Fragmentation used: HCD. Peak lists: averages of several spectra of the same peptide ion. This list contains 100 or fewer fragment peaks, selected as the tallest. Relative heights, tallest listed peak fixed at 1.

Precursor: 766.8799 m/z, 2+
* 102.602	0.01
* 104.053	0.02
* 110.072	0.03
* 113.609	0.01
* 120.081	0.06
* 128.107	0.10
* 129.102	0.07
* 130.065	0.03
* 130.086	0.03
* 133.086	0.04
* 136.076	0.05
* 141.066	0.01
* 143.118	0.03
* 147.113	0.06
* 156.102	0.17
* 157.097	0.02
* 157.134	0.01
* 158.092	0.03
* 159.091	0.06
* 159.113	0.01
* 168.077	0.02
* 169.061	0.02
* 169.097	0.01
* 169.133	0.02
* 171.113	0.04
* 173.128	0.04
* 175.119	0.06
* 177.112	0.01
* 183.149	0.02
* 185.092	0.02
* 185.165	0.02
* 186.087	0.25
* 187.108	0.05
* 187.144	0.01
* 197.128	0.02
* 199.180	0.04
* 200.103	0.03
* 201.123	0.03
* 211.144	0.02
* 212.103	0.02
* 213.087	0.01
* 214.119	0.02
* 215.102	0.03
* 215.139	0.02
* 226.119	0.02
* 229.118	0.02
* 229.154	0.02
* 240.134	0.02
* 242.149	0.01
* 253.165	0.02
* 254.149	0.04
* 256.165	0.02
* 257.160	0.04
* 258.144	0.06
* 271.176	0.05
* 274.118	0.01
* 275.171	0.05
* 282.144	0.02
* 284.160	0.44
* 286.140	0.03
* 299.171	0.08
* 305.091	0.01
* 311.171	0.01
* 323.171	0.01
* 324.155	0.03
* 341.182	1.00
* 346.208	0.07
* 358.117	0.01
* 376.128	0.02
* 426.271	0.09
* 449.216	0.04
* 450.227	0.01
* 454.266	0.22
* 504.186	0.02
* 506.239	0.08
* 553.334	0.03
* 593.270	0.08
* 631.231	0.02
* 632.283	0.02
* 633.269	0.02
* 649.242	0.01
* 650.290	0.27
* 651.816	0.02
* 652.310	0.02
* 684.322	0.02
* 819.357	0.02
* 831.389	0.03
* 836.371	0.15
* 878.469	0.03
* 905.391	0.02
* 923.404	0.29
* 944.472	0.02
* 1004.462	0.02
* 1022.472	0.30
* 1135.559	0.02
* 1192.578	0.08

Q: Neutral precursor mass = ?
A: In daltons, 1531.745, from (m/z − 1.00728) × 2.

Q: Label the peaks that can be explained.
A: 147.113 (y1 +K) | 275.171 (y2 +Q) | 346.208 (y3 +A) | 506.239 (y4 +C[Carbamidomethyl]) | 650.290 (y6 +SG) | 1192.578 (y11) | 156.102 (b1 +[Acetyl]-L) | 284.160 (b2 +Q) | 341.182 (b3 +G) | 454.266 (b4 +I) | 553.334 (b5 +V) | 129.102 (y1-H2O) | 130.086 (y1-NH3) | 257.160 (y2-H2O) | 258.144 (y2-NH3) | 632.283 (y6-H2O) | 633.269 (y6-NH3) | 323.171 (b3-H2O) | 324.155 (b3-NH3) | 128.107 (a1) | 256.165 (a2) | 426.271 (a4) | 143.118 (int GI-CO) | 158.092 (int QG-CO) | 159.113 (int VS-CO) | 169.097 (int VS-H2O) | 171.113 (int GI) | 186.087 (int QG) | 187.108 (int VS) | 200.103 (int AQ) | 274.118 (int SW) | 299.171 (int QGI) | 305.091 (int SGC[Carbamidomethyl]) | 376.128 (int SGC[Carbamidomethyl]A) | 159.091 (immonium W)

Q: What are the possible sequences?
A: [Acetyl]-LQGIVSWGSGC[Carbamidomethyl]AQK
Est. probability: 90%
Other possibilities: [Acetyl]-LQGIVSGWSGC[Carbamidomethyl]AQK (5%)

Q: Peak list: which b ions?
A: b1, b2, b3, b4 and b5.

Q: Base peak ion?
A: You are looking at b3 at m/z 341.182, which corresponds to the first 3 residues (LQG), charge 1+.

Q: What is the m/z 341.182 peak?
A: m/z 341.182 is b3: the first 3 residues (LQG), charge 1+.